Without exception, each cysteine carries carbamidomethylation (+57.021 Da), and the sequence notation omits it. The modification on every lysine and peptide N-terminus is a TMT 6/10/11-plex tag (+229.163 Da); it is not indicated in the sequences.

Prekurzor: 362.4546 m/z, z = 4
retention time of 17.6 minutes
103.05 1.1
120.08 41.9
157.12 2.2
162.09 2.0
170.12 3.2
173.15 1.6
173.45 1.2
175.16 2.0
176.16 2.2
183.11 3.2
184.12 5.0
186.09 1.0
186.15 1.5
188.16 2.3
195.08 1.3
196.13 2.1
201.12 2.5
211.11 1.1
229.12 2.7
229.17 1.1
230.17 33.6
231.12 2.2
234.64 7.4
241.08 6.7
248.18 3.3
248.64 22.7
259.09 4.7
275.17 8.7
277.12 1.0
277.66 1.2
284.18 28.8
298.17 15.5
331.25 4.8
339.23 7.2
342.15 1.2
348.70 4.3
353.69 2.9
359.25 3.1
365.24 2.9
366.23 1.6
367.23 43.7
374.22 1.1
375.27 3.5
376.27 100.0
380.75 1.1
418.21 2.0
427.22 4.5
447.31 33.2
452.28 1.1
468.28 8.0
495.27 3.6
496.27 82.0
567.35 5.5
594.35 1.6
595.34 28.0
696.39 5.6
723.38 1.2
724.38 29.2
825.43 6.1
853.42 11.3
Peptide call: HEVEEFAK
Probability: 99%
Competing matches: nothing close
Formula: C60[13C]8H105N13[15N]2O19
Calculated monoisotopic mass: 1445.7920 Da
Error: -1.9 ppm
Cleavages seen: 7 of 7
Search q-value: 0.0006
Observed mass: 1445.789 Da
Ion assignments:
376.27	y_1
447.31	y_2
367.23	b_1
184.12	b_1^2
496.27	b_2
248.64	b_2^2
595.34	b_3
298.17	b_3^2
724.38	b_4
853.42	b_5
427.22	b_5^2
359.25	y_1-NH3
353.69	b_4-H2O^2
418.21	b_5-H2O^2
339.23	a_1
468.28	a_2
567.35	a_3
696.39	a_4
825.43	a_5
201.12	int. EV-CO
211.11	int. EV-H2O
229.12	int. EV
241.08	int. EE-H2O
259.09	int. EE
277.12	int. EF
120.08	F immonium
230.17	tag ion

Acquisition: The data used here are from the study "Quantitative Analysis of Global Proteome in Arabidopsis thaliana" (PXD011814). Organism(s): Arabidopsis thaliana. Liquid nitrogen grinding, urea lysis, TCA precipitation, trypsin digestion, TMT 6-plex labelling, high pH RP-HPLC into 18 fractions, nanoLC-MS/MS on Q Exactive with EASY-nLC 1000. Proteins were proteolysed with trypsin. Fragmentation was carried out by HCD, with Q Exactive as the instrument.